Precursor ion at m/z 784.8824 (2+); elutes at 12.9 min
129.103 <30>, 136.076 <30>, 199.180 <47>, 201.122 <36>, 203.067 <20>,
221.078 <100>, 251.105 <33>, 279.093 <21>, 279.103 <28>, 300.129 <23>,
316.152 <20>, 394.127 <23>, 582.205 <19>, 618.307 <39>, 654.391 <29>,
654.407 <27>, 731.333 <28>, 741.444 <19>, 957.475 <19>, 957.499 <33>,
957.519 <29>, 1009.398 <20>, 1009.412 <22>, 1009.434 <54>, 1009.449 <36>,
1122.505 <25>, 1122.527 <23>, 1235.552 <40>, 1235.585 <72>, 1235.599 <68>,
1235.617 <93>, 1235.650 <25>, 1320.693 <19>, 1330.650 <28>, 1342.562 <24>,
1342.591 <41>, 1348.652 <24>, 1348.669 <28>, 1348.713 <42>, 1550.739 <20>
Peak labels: y2 = 221.078, y12 = 1342.562, b6 = 654.391, b7 = 741.444, b9 = 957.499, b11 = 1235.585, b11(2+) = 618.307, b12 = 1348.669, y2-18 = 203.067, y3-18 = 316.152, b12-18 = 1330.650, a2 = 199.180, a12 = 1320.693, int NNA = 300.129, int DYD = 394.127, Imm-Y = 136.076
Top hit: LIKNNASTDYDLSD (confidence 90%)
Modified residues: none
Calculated monoisotopic mass: 1567.7366 Da
Error: +8.7 ppm
Share of listed intensity explained: 41%
Backbone bonds with an ion: 6 of 13
Taxon: Homo sapiens

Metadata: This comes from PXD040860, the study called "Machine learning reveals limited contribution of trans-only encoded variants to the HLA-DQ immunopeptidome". This one is from Homo sapiens. A protease was not used on the sample before the peptides were measured. Tandem mass spectra were obtained on TripleTOF 5600.